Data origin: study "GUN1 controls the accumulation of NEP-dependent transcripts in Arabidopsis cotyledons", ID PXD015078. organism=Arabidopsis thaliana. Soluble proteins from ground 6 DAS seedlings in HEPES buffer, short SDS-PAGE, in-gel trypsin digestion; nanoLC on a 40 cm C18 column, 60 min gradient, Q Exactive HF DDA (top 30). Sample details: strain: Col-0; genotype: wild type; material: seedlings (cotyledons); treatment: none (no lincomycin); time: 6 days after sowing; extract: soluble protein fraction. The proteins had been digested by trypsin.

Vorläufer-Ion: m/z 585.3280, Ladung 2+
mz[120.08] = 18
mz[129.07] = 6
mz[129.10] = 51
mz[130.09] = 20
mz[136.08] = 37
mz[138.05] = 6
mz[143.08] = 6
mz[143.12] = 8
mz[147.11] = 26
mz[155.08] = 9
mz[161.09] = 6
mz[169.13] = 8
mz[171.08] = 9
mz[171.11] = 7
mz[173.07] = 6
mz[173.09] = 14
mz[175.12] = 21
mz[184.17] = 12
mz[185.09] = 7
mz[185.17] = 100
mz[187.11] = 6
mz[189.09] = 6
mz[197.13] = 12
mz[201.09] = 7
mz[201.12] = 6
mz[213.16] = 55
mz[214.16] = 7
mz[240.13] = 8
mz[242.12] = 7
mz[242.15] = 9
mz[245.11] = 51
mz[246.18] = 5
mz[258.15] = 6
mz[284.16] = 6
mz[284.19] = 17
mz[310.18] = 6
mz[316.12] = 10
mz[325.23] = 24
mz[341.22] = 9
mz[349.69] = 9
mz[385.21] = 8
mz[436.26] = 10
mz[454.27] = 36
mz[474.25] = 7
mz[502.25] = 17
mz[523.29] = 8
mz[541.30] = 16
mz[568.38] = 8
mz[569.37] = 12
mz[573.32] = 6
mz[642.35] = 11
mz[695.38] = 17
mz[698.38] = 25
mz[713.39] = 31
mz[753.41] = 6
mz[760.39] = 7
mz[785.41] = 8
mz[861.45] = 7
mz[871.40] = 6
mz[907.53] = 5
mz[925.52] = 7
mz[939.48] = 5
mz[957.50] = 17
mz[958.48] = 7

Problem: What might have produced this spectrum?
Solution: IVATSPVKEPE, confident

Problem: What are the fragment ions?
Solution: 185.17 a_2, 213.16 b_2, 245.11 y_2, 284.16 SPV internal, 284.19 b_3, 325.23 PVK internal, 349.69 y_6++, 385.21 TSPV internal, 454.27 b_5-H2O, 502.25 y_4, 698.38 y_6, 785.41 y_7, 907.53 b_9-H2O, 925.52 b_9, 939.48 y_9-H2O, 957.50 y_9

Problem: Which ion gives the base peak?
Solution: m/z 185.17 = a_2; the first 2 residues (IV), charge 1+, minus CO.

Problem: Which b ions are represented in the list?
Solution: b2, b3 and b9.

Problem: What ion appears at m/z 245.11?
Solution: mz=245.11; ion=y_2; description=the last 2 residues (PE), charge 1+

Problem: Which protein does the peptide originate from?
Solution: Ribosomal protein L25/Gln-tRNA synthetase, anti-codon-binding domain-containing protein (MUD21.12, Q9FKZ4), residues 235 to 245 (shared; other genes: 1).